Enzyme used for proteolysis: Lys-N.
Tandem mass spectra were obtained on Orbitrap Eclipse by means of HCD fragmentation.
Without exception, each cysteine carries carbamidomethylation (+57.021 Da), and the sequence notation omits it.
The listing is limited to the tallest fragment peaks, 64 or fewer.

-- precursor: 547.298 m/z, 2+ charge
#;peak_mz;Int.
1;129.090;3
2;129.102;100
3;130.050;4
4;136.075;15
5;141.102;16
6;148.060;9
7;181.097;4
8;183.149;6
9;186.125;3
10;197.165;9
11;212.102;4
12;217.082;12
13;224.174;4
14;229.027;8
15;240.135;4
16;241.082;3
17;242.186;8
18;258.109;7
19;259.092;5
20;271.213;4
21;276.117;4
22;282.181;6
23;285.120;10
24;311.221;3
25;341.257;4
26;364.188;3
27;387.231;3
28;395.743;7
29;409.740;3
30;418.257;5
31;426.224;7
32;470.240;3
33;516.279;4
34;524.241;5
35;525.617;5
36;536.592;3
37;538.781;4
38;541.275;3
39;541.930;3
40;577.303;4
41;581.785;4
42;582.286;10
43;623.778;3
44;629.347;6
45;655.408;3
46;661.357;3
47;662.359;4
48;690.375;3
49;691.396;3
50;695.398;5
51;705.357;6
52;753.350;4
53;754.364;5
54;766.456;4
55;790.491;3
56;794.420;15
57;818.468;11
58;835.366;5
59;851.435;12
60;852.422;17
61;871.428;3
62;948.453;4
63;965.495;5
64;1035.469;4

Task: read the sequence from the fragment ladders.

A precursor at m/z 547.298 with charge 2+ means a neutral mass of 1092.581 Da.

The y series goes from the C-terminus, and its starting value is water plus a proton (19.018):
y1 148.060: +129.042 = E
y2 276.117: +128.057 = Q
y 753.350: +477.233 = a stretch of undetermined residues
y 852.422: +99.072 = V
y 965.495: +113.073 = L/I
Step from the last y ion to MH+: 128.09 = K

b ladder (N-terminus first), start = proton (1.007):
b2 242.186: +241.179 = a gap consistent with K + L/I
b3 341.257: +99.071 = V
b 655.408: +314.151 = a gap consistent with Q + W
b 818.468: +163.060 = Y
(MH+ - H2O) less the final b ion: 257.11 = a gap consistent with A + W, or E + Q

Result: KLV(314.151 Da)YQE, incomplete where a mass is shown. Any L could be I.

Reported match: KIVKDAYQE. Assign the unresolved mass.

KDA weighs 314.159, for the gap of 314.151.
Peptide mass: 1092.582 Da (calculated).

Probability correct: 99%
What each peak is: 130.050 y1-H2O, 136.075 Y immonium, 148.060 y1, 224.174 b2-H2O, 242.186 b2, 258.109 y2-H2O, 259.092 y2-NH3, 276.117 y2, 341.257 b3, 409.740 b7^2, 538.781 precursor-NH3^2, 655.408 b6, 753.350 y6, 818.468 b7, 852.422 y7, 948.453 y8-NH3, 965.495 y8